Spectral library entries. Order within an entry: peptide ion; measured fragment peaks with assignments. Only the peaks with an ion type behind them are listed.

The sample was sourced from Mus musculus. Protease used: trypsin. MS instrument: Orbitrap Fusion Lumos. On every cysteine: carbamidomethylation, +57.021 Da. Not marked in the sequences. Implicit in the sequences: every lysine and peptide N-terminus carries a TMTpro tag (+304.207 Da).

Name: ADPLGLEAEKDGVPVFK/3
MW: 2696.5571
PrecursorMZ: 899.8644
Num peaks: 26
120.081 38 imm. F
169.135 57 internal VP-CO
197.129 42 internal VP
305.217 212 tag ion
348.258 86 a1
376.252 195 b1
451.322 295 y1
491.280 999 b2
510.294 31 internal PLGLE
588.337 46 b3
598.389 381 y2
673.422 64 a4
697.456 53 y3
701.417 138 b4
758.443 161 b5
794.512 968 y4
871.528 85 b6
874.490 111 b11^2+
902.999 105 b12^2+
950.604 142 y6
952.540 90 b13^2+
1000.572 128 b7
1065.634 45 y7
1071.613 44 b8
1104.162 51 y15^2+
1200.641 72 b9
Probability: 99%

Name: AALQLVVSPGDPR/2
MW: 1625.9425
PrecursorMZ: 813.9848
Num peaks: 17
101.072 16 imm. Q
112.087 22 imm. R-NH3
175.120 183 y1
254.163 25 y2-H2O
255.145 69 y2-NH3
272.173 999 y2
305.217 39 tag ion
348.258 20 a1
376.252 79 b1
447.289 93 b2
532.382 20 a3
560.378 70 b3
688.435 110 b4
801.518 80 b5
900.592 47 b6
999.671 25 b7
1000.668 29 b7 iso1
Probability: 99%